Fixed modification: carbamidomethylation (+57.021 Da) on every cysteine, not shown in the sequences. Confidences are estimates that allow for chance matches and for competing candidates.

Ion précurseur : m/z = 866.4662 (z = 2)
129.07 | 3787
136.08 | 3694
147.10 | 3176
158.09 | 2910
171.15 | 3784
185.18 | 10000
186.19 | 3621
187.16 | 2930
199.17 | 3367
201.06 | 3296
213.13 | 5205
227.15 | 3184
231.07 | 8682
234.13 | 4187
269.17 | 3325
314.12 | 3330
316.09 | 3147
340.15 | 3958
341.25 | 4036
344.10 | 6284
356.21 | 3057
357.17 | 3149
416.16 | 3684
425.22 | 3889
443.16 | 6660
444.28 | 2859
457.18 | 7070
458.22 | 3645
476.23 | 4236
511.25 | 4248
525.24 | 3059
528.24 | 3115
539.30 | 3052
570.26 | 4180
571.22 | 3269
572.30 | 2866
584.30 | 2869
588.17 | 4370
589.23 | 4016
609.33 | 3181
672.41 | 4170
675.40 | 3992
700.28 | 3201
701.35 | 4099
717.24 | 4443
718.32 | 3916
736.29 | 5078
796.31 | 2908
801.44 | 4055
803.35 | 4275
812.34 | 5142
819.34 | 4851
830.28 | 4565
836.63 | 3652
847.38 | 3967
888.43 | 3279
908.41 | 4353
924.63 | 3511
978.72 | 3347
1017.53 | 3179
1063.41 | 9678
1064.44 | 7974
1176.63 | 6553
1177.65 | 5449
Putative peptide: LVTELLSEEELEISK 99%
Modifications: none; Elemental formula: C76H130N16O29; Mass error: -0.6 ppm; Matched intensity: 29%; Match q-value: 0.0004; Species: Trichodesmium erythraeum; Order not shown by the fragments: L1-V2, S7-E8, E9-L11, E12-I13
Peak assignments:
- 147.10: y1
- 234.13: y2
- 476.23: y4
- 847.38: y7
- 1063.41: y9
- 1176.63: y10
- 213.13: b2
- 314.12: b3
- 443.16: b4
- 129.07: y1-H2O
- 425.22: b4-H2O
- 185.18: a2
- 1064.44: y9 M+1
- 1177.65: y10 M+1

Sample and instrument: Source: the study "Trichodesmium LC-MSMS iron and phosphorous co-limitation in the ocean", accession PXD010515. The sample analysed here came from Trichodesmium erythraeum IMS101. Conditions of this sample: strain: IMS101. Proteins were proteolysed with trypsin. Mass spectrometer used: Orbitrap Fusion. Low-resolution MS/MS; allow 0.5 m/z on fragment masses.